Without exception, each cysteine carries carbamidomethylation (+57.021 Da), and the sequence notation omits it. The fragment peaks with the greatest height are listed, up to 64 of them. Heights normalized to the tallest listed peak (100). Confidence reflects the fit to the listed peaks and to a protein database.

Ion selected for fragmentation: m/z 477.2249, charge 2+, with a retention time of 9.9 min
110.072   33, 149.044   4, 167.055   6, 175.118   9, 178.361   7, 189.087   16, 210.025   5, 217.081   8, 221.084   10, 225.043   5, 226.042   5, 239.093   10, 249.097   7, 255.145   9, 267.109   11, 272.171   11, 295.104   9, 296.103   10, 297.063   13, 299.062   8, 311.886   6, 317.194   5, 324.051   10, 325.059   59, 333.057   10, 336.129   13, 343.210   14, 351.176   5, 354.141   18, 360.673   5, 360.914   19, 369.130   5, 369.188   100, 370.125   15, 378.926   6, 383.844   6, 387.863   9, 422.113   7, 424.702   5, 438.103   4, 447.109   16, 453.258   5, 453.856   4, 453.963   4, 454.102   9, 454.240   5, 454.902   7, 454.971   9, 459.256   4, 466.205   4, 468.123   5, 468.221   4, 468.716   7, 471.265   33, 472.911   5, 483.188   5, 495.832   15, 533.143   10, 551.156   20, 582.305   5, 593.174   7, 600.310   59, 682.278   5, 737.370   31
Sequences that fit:
- SEHEQAPR	very high
Elemental formula: C38H60N14O15
Monoisotopic mass: 952.4363 Da
Precursor error: -1.1 ppm
Source protein: Heat shock protein HslJ (VC_1663, Q9KRH9)
Position in protein: 53-60
Protein's organism: Vibrio cholerae
Precursor neutral mass: 952.435 Da
Peak labels: imm(H) = 110.072; y1 = 175.118; a2 = 189.087; b2 = 217.081; EH-H2O internal = 249.097; y2-NH3 = 255.145; EH internal = 267.109; y2 = 272.171; b3-H2O = 336.129; y3 = 343.210; b3 = 354.141; y6-NH3 2+ = 360.673; y6 2+ = 369.188; y7-H2O 2+ = 424.702; y4-H2O = 453.258; y4-NH3 = 454.240; HEQA internal = 466.205; parent-H2O 2+ = 468.221; parent-NH3 2+ = 468.716; y4 = 471.265; b4 = 483.188; y5-H2O = 582.305; y5 = 600.310; b6 = 682.278; y6 = 737.370

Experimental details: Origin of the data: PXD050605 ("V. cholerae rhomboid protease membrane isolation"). Sample species: Vibrio cholerae O1 biovar El Tor str. N16961. Recorded for this sample: strain: N16961; material: membrane fraction; fraction: gel band 10. Cleavage enzyme: trypsin. The peptides were measured on Orbitrap Fusion Lumos.